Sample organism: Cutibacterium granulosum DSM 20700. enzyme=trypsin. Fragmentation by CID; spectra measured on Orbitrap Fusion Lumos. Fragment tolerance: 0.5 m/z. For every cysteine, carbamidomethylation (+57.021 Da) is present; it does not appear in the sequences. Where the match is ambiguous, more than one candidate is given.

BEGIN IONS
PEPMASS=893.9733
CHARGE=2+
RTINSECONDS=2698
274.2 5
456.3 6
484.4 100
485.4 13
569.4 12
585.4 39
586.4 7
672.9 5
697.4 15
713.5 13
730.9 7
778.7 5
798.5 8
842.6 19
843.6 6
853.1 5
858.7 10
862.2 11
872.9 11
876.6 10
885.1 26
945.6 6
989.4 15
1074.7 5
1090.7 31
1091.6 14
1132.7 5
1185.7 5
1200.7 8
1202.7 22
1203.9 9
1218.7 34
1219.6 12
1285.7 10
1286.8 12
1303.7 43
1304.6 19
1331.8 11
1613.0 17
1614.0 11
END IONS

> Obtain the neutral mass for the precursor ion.
1785.932 Da, the result of (m/z minus 1.00728) times 2.

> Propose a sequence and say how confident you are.
LVDQLQTM(ox)EQTPLVR (0.99)

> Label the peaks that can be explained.
| m/z | ion |
|---|---|
| 274.2 | y(2) |
| 484.4 | y(4) |
| 585.4 | y(5) |
| 713.5 | y(6) |
| 842.6 | y(7) |
| 989.4 | y(8) |
| 1090.7 | y(9) |
| 1218.7 | y(10) |
| 1331.8 | y(11) |
| 730.9 | y(12)++ |
| 456.3 | b(4) |
| 569.4 | b(5) |
| 697.4 | b(6) |
| 798.5 | b(7) |
| 945.6 | b(8) |
| 1074.7 | b(9) |
| 1202.7 | b(10) |
| 1303.7 | b(11) |
| 1613.0 | b(14) |
| 1200.7 | y(10)-H2O |
| 1185.7 | b(10)-NH3 |
| 1285.7 | b(11)-H2O |
| 1286.8 | b(11)-NH3 |
| 885.1 | parent-H2O++ |
| 485.4 | y(4) isotope |
| 586.4 | y(5) isotope |
| 843.6 | y(7) isotope |
| 1091.6 | y(9) isotope |
| 1203.9 | b(10) isotope |
| 1219.6 | y(10) isotope |
| 1304.6 | b(11) isotope |
| 1614.0 | b(14) isotope |